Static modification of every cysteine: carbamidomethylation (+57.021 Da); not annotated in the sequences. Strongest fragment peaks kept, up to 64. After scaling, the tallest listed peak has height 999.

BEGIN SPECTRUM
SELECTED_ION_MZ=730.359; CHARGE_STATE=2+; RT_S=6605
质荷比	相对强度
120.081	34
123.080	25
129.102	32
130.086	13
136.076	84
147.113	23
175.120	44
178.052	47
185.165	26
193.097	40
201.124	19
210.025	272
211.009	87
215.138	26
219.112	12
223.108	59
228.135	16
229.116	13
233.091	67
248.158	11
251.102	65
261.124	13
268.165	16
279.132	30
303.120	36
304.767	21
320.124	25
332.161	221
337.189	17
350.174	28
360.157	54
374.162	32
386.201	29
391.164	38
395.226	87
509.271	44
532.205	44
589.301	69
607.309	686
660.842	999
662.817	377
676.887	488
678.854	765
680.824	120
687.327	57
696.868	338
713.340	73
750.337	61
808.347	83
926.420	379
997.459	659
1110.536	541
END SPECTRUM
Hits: {"YSVLATW[+31.9898]PDFTK": "90%"}
Modified residues: dioxidation on W7 | Chemical formula: C69H98N14O21 | Explained intensity: 44% | Bond coverage: 8 of 11 | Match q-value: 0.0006 | From protein: Mitochondrial NADH:ubiquinone oxidoreductase 19 kDa subunit (CHLRE_09g416150v5, Q6QAY3) | Protein's organism: Chlamydomonas reinhardtii | Stretches of unproven order: Y1-S2, T6-W7, P8-D9
Annotation: y1 = 147.11; y2 = 248.16; y3 = 395.23; y5 = 607.31; y7 = 926.42; y8 = 997.46; y9 = 1110.54; b2 = 251.10; b3 = 350.17; y1-H2O = 129.10; y1-NH3 = 130.09; y5-H2O = 589.30; y6-NH3 = 808.35; b2-H2O = 233.09; b3-H2O = 332.16; a2 = 223.11; int TW[+31.9898] = 320.12; int PDF = 360.16; int TW[+31.9898]PD = 532.21; F immonium = 120.08; Y immonium = 136.08

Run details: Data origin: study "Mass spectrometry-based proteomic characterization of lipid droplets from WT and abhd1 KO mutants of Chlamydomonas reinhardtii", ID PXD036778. The sample under study is from Chlamydomonas reinhardtii. The sample: material: isolated lipid droplets; treatment: nitrogen starvation; genotype: abhd1-1 knockout. Digest: trypsin. Note that the instrument was Q Exactive HF.